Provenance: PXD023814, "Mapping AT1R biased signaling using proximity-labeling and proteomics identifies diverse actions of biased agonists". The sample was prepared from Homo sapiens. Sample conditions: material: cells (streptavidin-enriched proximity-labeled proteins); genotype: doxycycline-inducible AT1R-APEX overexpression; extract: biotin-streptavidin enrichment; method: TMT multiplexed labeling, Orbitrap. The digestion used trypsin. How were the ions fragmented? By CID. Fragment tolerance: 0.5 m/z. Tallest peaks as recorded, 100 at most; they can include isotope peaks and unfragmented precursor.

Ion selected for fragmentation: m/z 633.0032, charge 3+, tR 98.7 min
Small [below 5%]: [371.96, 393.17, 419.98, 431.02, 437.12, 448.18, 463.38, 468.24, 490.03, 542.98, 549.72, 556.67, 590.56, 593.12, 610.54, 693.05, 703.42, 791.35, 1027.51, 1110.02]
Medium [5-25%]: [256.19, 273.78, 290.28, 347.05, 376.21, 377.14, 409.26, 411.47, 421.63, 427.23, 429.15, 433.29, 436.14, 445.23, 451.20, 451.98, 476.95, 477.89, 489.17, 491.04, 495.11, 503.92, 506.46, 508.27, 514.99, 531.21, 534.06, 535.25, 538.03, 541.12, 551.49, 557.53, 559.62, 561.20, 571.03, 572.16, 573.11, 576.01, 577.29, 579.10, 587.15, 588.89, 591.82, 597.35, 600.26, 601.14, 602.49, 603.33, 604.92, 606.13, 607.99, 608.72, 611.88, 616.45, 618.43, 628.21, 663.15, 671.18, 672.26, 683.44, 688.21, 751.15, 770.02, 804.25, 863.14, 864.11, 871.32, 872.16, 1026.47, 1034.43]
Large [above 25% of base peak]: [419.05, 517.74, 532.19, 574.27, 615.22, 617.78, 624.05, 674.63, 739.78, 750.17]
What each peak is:
y3 419.05
y4 532.19
y5 663.15
y6 750.17
b5 671.18
b7 871.32
b7^2 436.14
b8 1034.43
b8^2 517.74
b9^2 574.27
b10^2 617.78
b11^2 683.44
b12^2 739.78
b7-H2O^2 427.23
b10-H2O^2 608.72
y3 M+1 419.98
y6 M+1 751.15
b7 M+1 872.16
Top candidate: (tmt)-SAALVAEYLSMLEDR
Confidence: 0.90
Also possible: none
Monoisotopic mass: 1895.9866 Da; Precursor mass error: +0.6 ppm; Intensity explained: 34%; Backbone bonds with an ion: 7 of 14; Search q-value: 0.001; Organism: Homo sapiens; Precursor neutral mass: 1895.988 Da; Order not fixed by the main ion series: S1-V5, A6-E7, E13-R15